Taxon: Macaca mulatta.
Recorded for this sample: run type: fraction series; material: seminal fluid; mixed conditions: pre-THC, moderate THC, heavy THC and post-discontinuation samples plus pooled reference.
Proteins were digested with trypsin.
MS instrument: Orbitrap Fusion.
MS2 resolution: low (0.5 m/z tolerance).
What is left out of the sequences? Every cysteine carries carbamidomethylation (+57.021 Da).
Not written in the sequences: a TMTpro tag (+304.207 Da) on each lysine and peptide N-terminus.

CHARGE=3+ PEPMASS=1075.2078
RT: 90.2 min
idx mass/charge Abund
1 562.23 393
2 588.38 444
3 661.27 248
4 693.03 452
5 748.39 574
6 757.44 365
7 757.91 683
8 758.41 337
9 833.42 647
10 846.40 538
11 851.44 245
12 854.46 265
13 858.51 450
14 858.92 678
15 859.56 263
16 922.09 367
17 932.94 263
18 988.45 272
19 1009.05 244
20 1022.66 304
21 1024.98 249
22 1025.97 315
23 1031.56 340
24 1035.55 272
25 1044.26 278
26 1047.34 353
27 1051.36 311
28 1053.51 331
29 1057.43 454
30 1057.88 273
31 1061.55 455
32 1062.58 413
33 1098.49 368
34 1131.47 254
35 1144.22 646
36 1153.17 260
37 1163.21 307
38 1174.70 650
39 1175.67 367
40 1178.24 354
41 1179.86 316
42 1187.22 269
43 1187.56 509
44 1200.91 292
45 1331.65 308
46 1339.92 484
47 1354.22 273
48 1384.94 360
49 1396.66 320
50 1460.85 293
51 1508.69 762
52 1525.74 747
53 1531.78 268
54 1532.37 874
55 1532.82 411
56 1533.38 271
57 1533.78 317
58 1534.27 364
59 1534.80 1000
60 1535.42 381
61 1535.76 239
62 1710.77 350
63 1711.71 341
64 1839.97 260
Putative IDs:
#1 AADCEVEQWDSDEPIPVKELER | probable
Mods: only the fixed ones
Elemental formula: C127[13C]14H221N31[15N]4O48S
Monoisotopic mass: 3222.6000 Da
Precursor mass error: +0.5 ppm
Protein: Glyoxylate reductase/hydroxypyruvate reductase (GRHPR, H9G201)
Position in protein: 26-47
Taxon: Macaca mulatta
Observed mass: 3222.602 Da
Interpreted peaks: 1174.70 (y7), 1384.94 (y9), 693.03 (y9++), 757.44 (y10++), 858.92 (y12++), 1009.05 (y14++), 1187.56 (y17++), 1331.65 (y19++), 562.23 (b3), 851.44 (b5), 1508.69 (b10), 1710.77 (b12), 1839.97 (b13), 1339.92 (b18++), 1460.85 (b20++), 1525.74 (b21++), 1175.67 (y7 iso1), 1711.71 (b12 iso1)